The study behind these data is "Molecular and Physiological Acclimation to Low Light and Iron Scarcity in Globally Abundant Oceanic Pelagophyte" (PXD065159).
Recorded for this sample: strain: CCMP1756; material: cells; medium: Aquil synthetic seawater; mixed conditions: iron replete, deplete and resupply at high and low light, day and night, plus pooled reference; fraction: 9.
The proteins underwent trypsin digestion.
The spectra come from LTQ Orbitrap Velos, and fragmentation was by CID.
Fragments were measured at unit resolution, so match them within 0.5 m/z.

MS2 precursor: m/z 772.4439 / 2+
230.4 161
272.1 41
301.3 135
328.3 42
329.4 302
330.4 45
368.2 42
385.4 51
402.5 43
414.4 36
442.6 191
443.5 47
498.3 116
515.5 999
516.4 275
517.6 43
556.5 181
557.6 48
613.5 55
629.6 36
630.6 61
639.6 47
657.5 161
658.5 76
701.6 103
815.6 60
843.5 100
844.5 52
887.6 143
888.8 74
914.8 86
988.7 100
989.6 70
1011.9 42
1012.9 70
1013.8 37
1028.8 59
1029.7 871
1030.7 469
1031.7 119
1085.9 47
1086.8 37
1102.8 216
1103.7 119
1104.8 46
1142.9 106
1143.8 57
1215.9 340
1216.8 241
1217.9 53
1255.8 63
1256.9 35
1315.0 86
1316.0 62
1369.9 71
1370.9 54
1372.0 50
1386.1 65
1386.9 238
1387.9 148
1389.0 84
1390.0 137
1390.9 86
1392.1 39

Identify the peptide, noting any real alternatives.
[+229.1629]-VINTWADILNR (confident)

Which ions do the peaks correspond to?
mz,ion
402.5,y3 +LNR
515.5,y4 +I
630.6,y5 +D
701.6,y6 +A
887.6,y7 +W
988.7,y8 +T
1102.8,y9 +N
1215.9,y10 +I
329.4,b1 +[+229.1629]-V
442.6,b2 +I
556.5,b3 +N
657.5,b4 +T
843.5,b5 +W
914.8,b6 +A
1029.7,b7 +D
1142.9,b8 +I
1255.8,b9 +L
1369.9,b10 +N
385.4,y3-17
613.5,y5-17
639.6,b4-18
1011.9,b7-18
1012.9,b7-17
301.3,a1
414.4,a2
629.6,a4
815.6,a5
443.5,b2 iso1
516.4,y4 iso1
557.6,b3 iso1
658.5,b4 iso1
844.5,b5 iso1
989.6,y8 iso1
1013.8,b7-17 iso1
1030.7,b7 iso1
1103.7,y9 iso1
1143.8,b8 iso1
1216.8,y10 iso1
1256.9,b9 iso1
1370.9,b10 iso1

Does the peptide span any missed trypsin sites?
None present.

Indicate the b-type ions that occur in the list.
b1, b2, b3, b4, b5, b6, b7, b8, b9 and b10.